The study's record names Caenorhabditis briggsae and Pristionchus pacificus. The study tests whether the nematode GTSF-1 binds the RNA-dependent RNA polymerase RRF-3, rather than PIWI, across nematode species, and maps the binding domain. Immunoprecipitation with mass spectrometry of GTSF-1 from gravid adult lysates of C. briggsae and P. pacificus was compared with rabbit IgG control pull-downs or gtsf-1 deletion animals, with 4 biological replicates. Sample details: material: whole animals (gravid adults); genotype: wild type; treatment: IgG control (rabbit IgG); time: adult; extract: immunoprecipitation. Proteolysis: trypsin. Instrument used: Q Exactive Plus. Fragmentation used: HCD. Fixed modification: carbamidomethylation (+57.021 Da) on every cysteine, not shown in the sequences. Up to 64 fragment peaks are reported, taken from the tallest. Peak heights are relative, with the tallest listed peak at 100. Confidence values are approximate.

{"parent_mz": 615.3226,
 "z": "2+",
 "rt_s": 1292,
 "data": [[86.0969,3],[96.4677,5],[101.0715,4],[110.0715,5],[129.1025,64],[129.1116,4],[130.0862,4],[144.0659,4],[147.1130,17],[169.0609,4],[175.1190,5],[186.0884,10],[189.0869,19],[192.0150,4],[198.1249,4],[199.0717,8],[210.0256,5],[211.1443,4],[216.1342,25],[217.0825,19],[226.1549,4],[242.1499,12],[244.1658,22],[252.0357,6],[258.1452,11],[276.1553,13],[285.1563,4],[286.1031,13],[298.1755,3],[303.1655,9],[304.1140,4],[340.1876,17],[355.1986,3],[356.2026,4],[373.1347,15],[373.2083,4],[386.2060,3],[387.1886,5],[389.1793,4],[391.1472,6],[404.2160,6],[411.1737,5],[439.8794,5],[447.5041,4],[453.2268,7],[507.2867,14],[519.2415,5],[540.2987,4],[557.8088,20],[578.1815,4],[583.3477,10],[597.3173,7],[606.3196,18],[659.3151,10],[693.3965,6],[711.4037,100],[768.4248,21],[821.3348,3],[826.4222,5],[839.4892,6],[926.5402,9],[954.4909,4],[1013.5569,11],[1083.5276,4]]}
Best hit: DTSSKPPIQEK
Certainty: 99%
Modifications: none | Calculated monoisotopic mass: 1228.6299 Da | Cleavages seen: 8 of 10 | From protein: Vha-20 (WBGene00111223, A0A2A6D091) | Residues: 234-244 | Organism: Pristionchus pacificus | Observed mass: 1228.631 Da
Interpreted peaks: 711.4037 = y6 | 129.1025 = y1-H2O | 216.1342 = int(SK) | 557.8088 = y10(2+) | 217.0825 = b2 | 189.0869 = a2 | 606.3196 = parent-H2O(2+) | 147.1130 = y1 | 373.1347 = b4-H2O | 507.2867 = y9(2+) | 276.1553 = y2 | 286.1031 = b3-H2O | 242.1499 = int(IQ) | 258.1452 = y2-H2O | 1013.5569 = y9 | 303.1655 = int(SSK) | 926.5402 = y8 | 199.0717 = b2-H2O | 597.3173 = y5-NH3 | 404.2160 = y3 | 391.1472 = b4 | 693.3965 = y6-H2O | 839.4892 = y7 | 387.1886 = y3-NH3 | 826.4222 = b8 | 519.2415 = b5 | 130.0862 = y1-NH3 | 101.0715 = Imm-Q | 1083.5276 = b10 | 211.1443 = int(PI) | 198.1249 = int(SK-H2O) | 285.1563 = int(SSK-H2O) | 356.2026 = y6(2+) | 226.1549 = int(KP) | 304.1140 = b3 | 954.4909 = b9 | 86.0969 = Imm-L/I | 386.2060 = y3-H2O